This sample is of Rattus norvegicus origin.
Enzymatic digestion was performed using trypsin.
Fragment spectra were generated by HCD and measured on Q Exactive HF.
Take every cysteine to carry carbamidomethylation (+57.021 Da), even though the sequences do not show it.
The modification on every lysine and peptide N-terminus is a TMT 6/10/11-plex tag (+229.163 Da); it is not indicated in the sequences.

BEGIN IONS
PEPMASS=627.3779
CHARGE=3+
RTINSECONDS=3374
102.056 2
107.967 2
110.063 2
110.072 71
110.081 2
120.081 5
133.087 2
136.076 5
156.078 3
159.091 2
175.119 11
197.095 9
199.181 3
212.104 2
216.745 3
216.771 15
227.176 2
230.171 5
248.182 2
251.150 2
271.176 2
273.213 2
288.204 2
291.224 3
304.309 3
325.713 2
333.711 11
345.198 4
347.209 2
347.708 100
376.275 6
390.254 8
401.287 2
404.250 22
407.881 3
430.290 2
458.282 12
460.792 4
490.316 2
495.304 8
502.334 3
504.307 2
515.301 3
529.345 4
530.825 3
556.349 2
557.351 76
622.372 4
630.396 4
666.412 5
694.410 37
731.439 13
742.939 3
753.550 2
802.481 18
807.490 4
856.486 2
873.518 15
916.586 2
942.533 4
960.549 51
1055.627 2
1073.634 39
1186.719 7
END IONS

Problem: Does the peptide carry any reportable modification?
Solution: No reportable modification.

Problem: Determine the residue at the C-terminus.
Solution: That is arginine (R).

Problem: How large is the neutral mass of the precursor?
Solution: First m/z − 1.00728, then × 3: 1879.112 Da.

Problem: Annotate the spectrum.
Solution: y1 175.12 | y2 288.20 | y3 401.29 | y4 502.33 | y5 630.40 | y6 731.44 | y7 802.48 | y8 873.52 | y9 960.55 | y10 1073.63 | y11 1186.72 | b1 345.20 | b2 458.28 | b3 557.35 | b4 694.41 | b4++ 347.71 | b5 807.49 | b5++ 404.25 | b6++ 460.79 | b7++ 504.31 | y2-NH3 271.18 | y8-NH3 856.49 | y9-H2O 942.53 | y10-H2O 1055.63 | b7-H2O++ 495.30 | b8-H2O++ 530.83 | a2 430.29 | a4 666.41 | internal IL-CO 199.18 | internal IL 227.18 | internal HI 251.15 | Imm-H 110.07 | cleaved tag 230.17

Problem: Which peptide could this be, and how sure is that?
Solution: DIVHILSAATQTLLR, probability 0.99

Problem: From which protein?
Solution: DOP1 leucine zipper like protein B (Dop1b, A0ABK0LFK5), residues 273 to 287 (shared; other genes: 1).